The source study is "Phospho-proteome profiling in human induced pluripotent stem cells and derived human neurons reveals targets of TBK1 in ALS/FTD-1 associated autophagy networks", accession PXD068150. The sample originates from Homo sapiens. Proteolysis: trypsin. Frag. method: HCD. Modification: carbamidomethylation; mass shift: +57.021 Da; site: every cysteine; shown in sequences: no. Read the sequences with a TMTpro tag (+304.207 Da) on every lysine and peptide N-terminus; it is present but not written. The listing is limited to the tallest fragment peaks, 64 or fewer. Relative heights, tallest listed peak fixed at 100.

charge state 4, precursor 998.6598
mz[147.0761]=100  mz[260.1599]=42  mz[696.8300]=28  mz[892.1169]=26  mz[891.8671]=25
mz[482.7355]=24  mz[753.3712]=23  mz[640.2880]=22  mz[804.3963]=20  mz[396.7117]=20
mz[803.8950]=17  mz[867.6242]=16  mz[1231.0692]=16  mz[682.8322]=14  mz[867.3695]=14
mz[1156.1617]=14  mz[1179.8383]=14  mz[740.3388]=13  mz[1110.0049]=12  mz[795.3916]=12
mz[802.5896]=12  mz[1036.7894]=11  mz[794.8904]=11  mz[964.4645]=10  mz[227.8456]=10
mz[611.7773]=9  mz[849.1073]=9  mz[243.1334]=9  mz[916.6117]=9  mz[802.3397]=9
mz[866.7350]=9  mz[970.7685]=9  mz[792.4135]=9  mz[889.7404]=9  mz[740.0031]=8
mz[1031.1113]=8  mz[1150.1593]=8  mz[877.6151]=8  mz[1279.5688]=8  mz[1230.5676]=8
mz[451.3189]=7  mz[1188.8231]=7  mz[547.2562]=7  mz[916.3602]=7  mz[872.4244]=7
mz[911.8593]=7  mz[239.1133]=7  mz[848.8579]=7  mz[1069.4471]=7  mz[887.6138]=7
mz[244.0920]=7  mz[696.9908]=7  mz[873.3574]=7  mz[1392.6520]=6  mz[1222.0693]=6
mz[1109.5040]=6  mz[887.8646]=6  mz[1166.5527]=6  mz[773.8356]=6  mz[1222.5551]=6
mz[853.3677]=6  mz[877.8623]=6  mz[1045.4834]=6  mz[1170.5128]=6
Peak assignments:
147.08 y1 +Q
260.16 y2 +L
792.41 b4
396.71 b4++
964.46 b6 +GD
482.74 b6++
547.26 b7++ +E
1222.56 b8 +E
611.78 b8++
1279.57 b9 +G
640.29 b9++
1392.65 b10 +L
696.83 b10++
753.37 b11++ +L
803.90 b12++ +T
872.42 b13++ +H
696.99 b16+++ +SEE
1109.50 b17++ +E
740.00 b17+++
1230.57 b19++ +LE
243.13 y2-NH3
794.89 b12-H2O++
239.11 internal TH
244.09 internal QD
740.34 b17+++ isotope
795.39 b12-H2O++ isotope
804.40 b12++ isotope
1110.00 b17++ isotope
1231.07 b19++ isotope
Leading candidate: TRDDGDEEGLLTHSEEELEHS[Phospho]QDT[Phospho]DADDGALQ (confidence 85%)
PTMs: phosphorylation on S21 and phosphorylation on T24
Monoisotopic mass: 3990.6126 Da
Precursor error: -0.6 ppm
Share of listed intensity explained: 58%
Bond coverage: 14 of 31
From protein: RNA-binding protein Raly (RALY, Q9UKM9)
Residues whose order the peaks leave open: T1-D4, G5-D6, S14-E16, L18-E19, H20-A30